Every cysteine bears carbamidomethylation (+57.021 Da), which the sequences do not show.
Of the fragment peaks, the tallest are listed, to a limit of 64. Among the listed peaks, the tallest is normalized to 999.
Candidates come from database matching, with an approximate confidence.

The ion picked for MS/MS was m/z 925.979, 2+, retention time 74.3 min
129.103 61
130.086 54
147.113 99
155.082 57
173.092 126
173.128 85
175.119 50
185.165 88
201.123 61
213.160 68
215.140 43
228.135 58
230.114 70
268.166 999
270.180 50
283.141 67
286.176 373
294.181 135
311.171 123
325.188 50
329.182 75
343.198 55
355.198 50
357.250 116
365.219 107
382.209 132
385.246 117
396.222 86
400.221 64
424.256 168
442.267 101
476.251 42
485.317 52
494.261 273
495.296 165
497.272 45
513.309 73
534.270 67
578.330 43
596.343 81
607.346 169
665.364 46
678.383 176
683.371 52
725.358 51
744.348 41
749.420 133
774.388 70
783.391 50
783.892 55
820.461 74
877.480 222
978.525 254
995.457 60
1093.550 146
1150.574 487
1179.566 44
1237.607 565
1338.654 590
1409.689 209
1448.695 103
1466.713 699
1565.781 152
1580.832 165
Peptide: ATIVGATSGDTGAAAIEAFK (confident)
Formula: C80H131N21O29 | Backbone bonds with an ion: 18 of 19 | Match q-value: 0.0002 | Measured neutral mass: 1849.943 Da
Peak annotations: 129.103 y1-H2O, 130.086 y1-NH3, 147.113 y1, 155.082 b2-H2O, 173.092 b2, 185.165 internal IV-CO, 213.160 internal IV, 215.140 internal TI, 228.135 internal VGA, 230.114 internal GAT, 268.166 b3-H2O, 270.180 internal IVG, 286.176 b3, 294.181 y2, 329.182 internal VGAT, 357.250 a4, 365.219 y3, 385.246 b4, 424.256 b5-H2O, 442.267 b5, 476.251 y4-H2O, 494.261 y4, 495.296 b6-H2O, 513.309 b6, 596.343 b7-H2O, 607.346 y5, 678.383 y6, 683.371 b8-H2O, 749.420 y7, 774.388 y17-H2O++, 783.391 y17++, 783.892 y17++ iso1, 820.461 y8, 877.480 y9, 978.525 y10, 1093.550 y11, 1150.574 y12, 1237.607 y13, 1338.654 y14, 1409.689 y15, 1448.695 y16-H2O, 1466.713 y16, 1565.781 y17

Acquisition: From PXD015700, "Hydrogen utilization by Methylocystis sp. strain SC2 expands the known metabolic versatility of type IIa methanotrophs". The material is from Methylocystis hydrogenophila. Sample details: strain: SC2; material: cells. The proteins were cleaved with trypsin. The mass spectrometer used for acquisition was Q Exactive.